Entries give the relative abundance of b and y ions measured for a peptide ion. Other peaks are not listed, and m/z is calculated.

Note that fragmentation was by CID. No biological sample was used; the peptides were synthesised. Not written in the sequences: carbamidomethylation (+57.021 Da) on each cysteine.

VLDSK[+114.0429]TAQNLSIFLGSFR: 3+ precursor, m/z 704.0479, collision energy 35
<peaks>
213.1598;135 b2
322.1874;405 y2
328.1867;270 b3
409.2194;1621 y3
415.2187;135 b4
420.2423;135 y7 2+
466.2408;10000 y4
520.3004;135 y9 2+
536.2751;270 b9 2+
577.3218;135 y10 2+
579.3250;3242 y5
592.8171;1216 b10 2+
636.3331;1351 b11 2+
641.3511;405 y11 2+
657.3566;540 b5
676.8697;811 y12 2+
692.8752;2027 b12 2+
726.3933;4459 y6
727.3936;2027 y13 2+
758.4043;946 b6
766.4094;2972 b13 2+
822.9514;2836 b14 2+
829.4414;405 b7
839.4774;1621 y7
848.4625;270 y14 2+
851.4622;1756 b15 2+
891.9785;405 y15 2+
894.9781;270 b16 2+
926.5094;2432 y8
949.4919;3242 y16 2+
957.5000;540 b8
968.5124;270 b17 2+
1006.0340;135 y17 2+
1039.5935;135 y9
1071.5430;270 b9
1184.6270;270 b10
1271.6591;135 b11
</peaks>

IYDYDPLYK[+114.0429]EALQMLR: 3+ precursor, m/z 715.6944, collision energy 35
<peaks>
277.1547;1000 b2
288.2030;300 y2
392.1816;800 b3
419.2435;700 y3
430.7366;100 y7 2+
547.3021;1400 y4
551.8055;1000 y8 2+
555.2449;500 b4
633.3372;1000 y9 2+
643.3086;400 b9 2+
660.3862;1400 y5
670.2719;1400 b5
689.8792;1200 y10 2+
707.8299;600 b10 2+
731.4233;900 y6
738.4056;3899 y11 2+
743.3484;300 b11 2+
767.3246;900 b6
795.9191;1801 y12 2+
799.8905;200 b12 2+
860.4658;600 y7
863.9198;300 b13 2+
877.4507;4299 y13 2+
880.4087;1400 b7
929.4400;500 b14 2+
934.9642;10000 y14 2+
985.9821;200 b15 2+
1016.4958;4299 y15 2+
1043.4720;700 b8
1102.6038;300 y8
1265.6671;300 y9
1285.6100;100 b9
</peaks>

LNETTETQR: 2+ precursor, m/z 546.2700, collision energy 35
<peaks>
175.1190;400 y1
228.1343;4099 b2
303.1775;900 y2
357.1768;2900 b3
404.2252;3601 y3
432.7065;400 y7 2+
458.2245;1899 b4
489.7280;2000 y8 2+
533.2678;3201 y4
559.2722;400 b5
634.3155;7700 y5
688.3148;800 b6
735.3632;8599 y6
789.3625;300 b7
864.4058;10000 y7
917.4211;400 b8
978.4487;900 y8
</peaks>

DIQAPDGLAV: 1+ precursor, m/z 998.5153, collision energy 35
<peaks>
525.2667;400 b5
571.3086;4800 y6
640.2937;600 b6
642.3457;2300 y7
697.3151;600 b7
770.4043;1600 y8
810.3992;10000 b8
881.4363;6802 b9
883.4883;800 y9
</peaks>

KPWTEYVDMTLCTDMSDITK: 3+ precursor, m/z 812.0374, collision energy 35
<peaks>
248.1605;588 y2
361.2445;588 y3
476.2715;2793 y4
510.2453;147 b8 2+
513.2820;147 b4
535.7283;2059 y9 2+
563.3035;2354 y5
575.7655;441 b9 2+
592.2703;1177 y10 2+
626.2894;2059 b10 2+
642.3246;883 b5
682.8314;4412 b11 2+
694.3440;2500 y6
708.3144;588 y12 2+
762.8467;4558 b12 2+
765.8279;735 y13 2+
805.3879;294 b6
870.8840;1323 b14 2+
896.8937;147 y15 2+
904.4564;1617 b7
910.4186;6616 y8
936.4042;1765 b15 2+
961.4150;1617 y16 2+
979.9203;3088 b16 2+
1019.4833;1177 b8
1037.4337;2059 b17 2+
1070.4492;10000 y9
1093.9758;3235 b18 2+
1104.9785;1177 y18 2+
1144.4996;2206 b19 2+
1150.5238;883 b9
1153.5049;147 y19 2+
1183.5333;1912 y10
1251.5714;1323 b10
1284.5811;588 y11
1364.6555;1030 b11
</peaks>

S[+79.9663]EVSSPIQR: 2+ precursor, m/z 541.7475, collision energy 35
<peaks>
175.1190;500 y1
297.0482;600 b2
303.1775;700 y2
393.7271;400 y7 2+
396.1166;8301 b3
416.2616;300 y3
483.1487;2100 b4
513.3143;5298 y4
570.1807;500 b5
600.3464;4099 y5
667.2335;100 b6
687.3784;10000 y6
780.3175;200 b7
786.4468;1200 y7
908.3761;400 b8
</peaks>

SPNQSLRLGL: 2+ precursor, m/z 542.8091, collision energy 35
<peaks>
185.0921;900 b2
189.1234;600 y2
299.1350;300 b3
302.2074;1300 y3
329.7159;200 y6 2+
392.2090;1700 b7 2+
393.7452;400 y7 2+
427.1936;2400 b4
448.7511;2200 b8 2+
450.7667;2000 y8 2+
458.3085;4700 y4
477.2618;2700 b9 2+
499.2931;6499 y9 2+
514.2256;1200 b5
571.3926;4199 y5
627.3097;600 b6
658.4246;10000 y6
783.4108;3401 b7
786.4832;3701 y7
896.4948;1100 b8
900.5261;3000 y8
953.5163;500 b9
</peaks>

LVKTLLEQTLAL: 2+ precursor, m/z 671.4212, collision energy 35
<peaks>
203.1390;700 y2
213.1598;200 b2
316.2231;300 y3
341.2547;800 b3
399.2602;400 b7 2+
417.2708;700 y4
442.3024;500 b4
463.2895;100 b8 2+
513.8134;1000 b9 2+
545.3293;2300 y5
555.3865;2600 b5
565.3450;800 y10 2+
570.3553;10000 b10 2+
605.8739;8799 b11 2+
614.8792;900 y11 2+
787.4560;1200 y7
797.5131;3601 b7
900.5400;300 y8
925.5717;1899 b8
1001.5878;1300 y9
1026.6194;1500 b9
1129.6827;1100 y10
1139.7035;5200 b10
1210.7406;800 b11
1228.7511;100 y11
</peaks>

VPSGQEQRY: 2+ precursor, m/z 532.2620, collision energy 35
<peaks>
197.1284;200 b2
284.1605;100 b3
338.1823;300 y2
434.2014;300 y7 2+
441.7250;600 b8 2+
466.2408;900 y3
469.2405;200 b5
482.7278;10000 y8 2+
595.2834;600 y4
598.2831;400 b6
723.3420;200 y5
780.3635;600 y6
867.3955;1600 y7
964.4483;300 y8
</peaks>

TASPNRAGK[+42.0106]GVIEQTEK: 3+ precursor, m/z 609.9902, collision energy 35
<peaks>
173.0921;100 b2
260.1241;300 b3
276.1554;200 y2
317.6558;100 y5 2+
374.1978;400 y6 2+
377.2031;300 y3
423.7320;300 y7 2+
452.2427;200 y8 2+
463.2462;1000 b9 2+
471.2198;100 b5
491.7569;700 b10 2+
505.2617;500 y4
537.2955;200 y9 2+
541.2911;3999 b11 2+
565.8062;300 y10 2+
597.8331;1700 b12 2+
601.3248;2200 y11 2+
634.3043;1801 y5
662.3544;400 b13 2+
679.3754;100 y12 2+
698.3580;100 b7
726.3837;200 b14 2+
736.3968;300 y13 2+
747.3883;4600 y6
755.3795;200 b8
776.9075;700 b15 2+
784.9232;7202 y14 2+
828.4392;10000 y15 2+
841.4288;500 b16 2+
846.4567;500 y7
863.9578;200 y16 2+
903.4782;1400 y8
925.4850;200 b9
1073.5837;200 y9
1081.5748;100 b11
</peaks>

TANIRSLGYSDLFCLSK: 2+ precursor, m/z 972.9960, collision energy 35
<peaks>
347.2289;600 y3
400.2191;100 b4
507.2596;2100 y4
532.2802;200 b10 2+
556.3202;1100 b5
589.7936;500 b11 2+
595.2816;100 y10 2+
643.3522;600 b6
646.3357;700 b12 2+
651.8235;200 y11 2+
654.3279;1899 y5
695.3396;200 y12 2+
719.8699;600 b13 2+
756.4363;2000 b7
767.4120;6602 y6
773.3901;500 y13 2+
799.8852;800 b14 2+
813.4577;1400 b8
829.9322;700 y14 2+
856.4272;500 b15 2+
882.4390;1100 y7
886.9536;1801 y15 2+
899.9432;500 b16 2+
922.4722;500 y16 2+
976.5211;600 b9
1063.5531;1300 b10
1132.5343;900 y9
1178.5801;10000 b11
1189.5558;2000 y10
1291.6641;3201 b12
1302.6399;600 y11
1389.6719;1300 y12
1438.7325;5200 b13
1545.7729;300 y13
1598.7632;1600 b14
1711.8472;2400 b15
1798.8793;900 b16
</peaks>

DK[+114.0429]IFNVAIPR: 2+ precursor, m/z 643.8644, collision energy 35
<peaks>
272.1717;9800 y2
358.1721;1700 b2
385.2558;3201 y3
456.2929;3601 y4
471.2562;3999 b3
555.3613;1500 y5
586.3510;1700 y9 2+
618.3246;1300 b4
669.4042;2500 y6
732.3675;500 b5
816.4727;7300 y7
831.4359;1700 b6
902.4730;2400 b7
929.5567;5400 y8
1015.5571;10000 b8
1112.6099;200 b9
</peaks>